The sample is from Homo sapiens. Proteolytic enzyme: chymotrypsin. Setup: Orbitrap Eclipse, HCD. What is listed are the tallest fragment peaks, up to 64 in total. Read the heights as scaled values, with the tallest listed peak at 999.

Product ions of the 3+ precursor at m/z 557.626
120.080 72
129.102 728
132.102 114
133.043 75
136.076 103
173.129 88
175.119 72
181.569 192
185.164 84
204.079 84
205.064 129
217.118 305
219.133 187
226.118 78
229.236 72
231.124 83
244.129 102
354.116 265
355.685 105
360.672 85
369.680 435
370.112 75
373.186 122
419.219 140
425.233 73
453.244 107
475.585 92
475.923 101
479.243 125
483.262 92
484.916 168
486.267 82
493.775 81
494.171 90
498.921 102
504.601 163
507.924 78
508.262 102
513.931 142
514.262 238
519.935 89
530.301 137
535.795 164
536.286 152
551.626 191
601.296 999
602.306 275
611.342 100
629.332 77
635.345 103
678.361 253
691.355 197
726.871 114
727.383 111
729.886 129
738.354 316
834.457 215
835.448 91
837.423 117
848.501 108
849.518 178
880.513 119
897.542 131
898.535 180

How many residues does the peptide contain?
Peptide length = 14 residues.

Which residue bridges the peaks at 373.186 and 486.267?
The gap comes to 113.081. The residue that fits is leucine or isoleucine (L/I), residue mass 113.084.

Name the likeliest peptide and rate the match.
RSEIDHVKKQC[Carbamidomethyl]ASL (99%)

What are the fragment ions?
132.102: y1
133.043: immonium C(cam)
219.133: y2
360.672: b6-H2O^2+
369.680: b6^2+
373.186: b3
419.219: b7^2+
483.262: b8^2+
486.267: b4
535.795: y9^2+
551.626: prec-H2O^3+
601.296: b5
611.342: b10^2+
691.355: b11^2+
726.871: b12^2+
738.354: b6
834.457: y7
837.423: b7

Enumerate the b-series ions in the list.
b3, b4, b5, b6, b7, b8, b10, b11 and b12.

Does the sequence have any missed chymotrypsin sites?
Zero missed sites.